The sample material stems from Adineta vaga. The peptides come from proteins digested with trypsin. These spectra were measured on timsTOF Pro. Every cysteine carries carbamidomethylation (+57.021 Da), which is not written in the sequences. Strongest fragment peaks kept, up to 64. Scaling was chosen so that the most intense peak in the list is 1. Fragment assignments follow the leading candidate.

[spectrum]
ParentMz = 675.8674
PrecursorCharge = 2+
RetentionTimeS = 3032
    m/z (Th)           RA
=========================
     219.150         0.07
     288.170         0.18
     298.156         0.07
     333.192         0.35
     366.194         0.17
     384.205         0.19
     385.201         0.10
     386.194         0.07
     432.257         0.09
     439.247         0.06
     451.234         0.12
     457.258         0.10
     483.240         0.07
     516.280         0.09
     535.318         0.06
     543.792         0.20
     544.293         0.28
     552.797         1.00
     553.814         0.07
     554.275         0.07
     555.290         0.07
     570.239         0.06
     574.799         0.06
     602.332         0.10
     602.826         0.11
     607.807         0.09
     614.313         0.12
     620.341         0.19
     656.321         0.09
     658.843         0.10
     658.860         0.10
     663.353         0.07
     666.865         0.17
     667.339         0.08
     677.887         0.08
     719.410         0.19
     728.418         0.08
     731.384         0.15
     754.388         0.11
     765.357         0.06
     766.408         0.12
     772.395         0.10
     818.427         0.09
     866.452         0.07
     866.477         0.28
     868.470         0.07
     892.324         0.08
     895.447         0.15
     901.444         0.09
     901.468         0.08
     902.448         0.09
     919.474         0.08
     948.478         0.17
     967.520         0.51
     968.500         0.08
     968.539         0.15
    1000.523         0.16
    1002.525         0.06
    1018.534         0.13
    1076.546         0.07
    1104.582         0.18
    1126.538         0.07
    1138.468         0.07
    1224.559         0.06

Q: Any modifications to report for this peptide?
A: No modifications to list.

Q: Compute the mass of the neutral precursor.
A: A neutral mass of 1349.720 Da follows from (m/z − 1.00728) × 2.

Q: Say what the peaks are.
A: 333.19 y2; 432.26 y3; 620.34 y5; 719.41 y6; 866.48 y7; 967.52 y8; 1104.58 y9; 552.80 y9++; 602.33 y10++; 384.21 b3; 731.38 b6; 366.19 b6++; 818.43 b7; 919.47 b8; 1018.53 b9; 516.28 y4-NH3; 543.79 y9-H2O++; 614.31 b5-H2O; 901.47 b8-H2O; 451.23 b8-H2O++; 1000.52 b9-H2O; 219.15 a2; 666.87 parent-H2O++; 667.34 parent-NH3++

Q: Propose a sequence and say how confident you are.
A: FVHTFVSTVWK
Est. probability: 99%
Runners-up: none close

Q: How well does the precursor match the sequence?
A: The calculated m/z equals 675.8639; accordingly, the error equals +5.2 ppm.

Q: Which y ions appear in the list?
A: y2, y3, y5, y6, y7, y8, y9 and y10.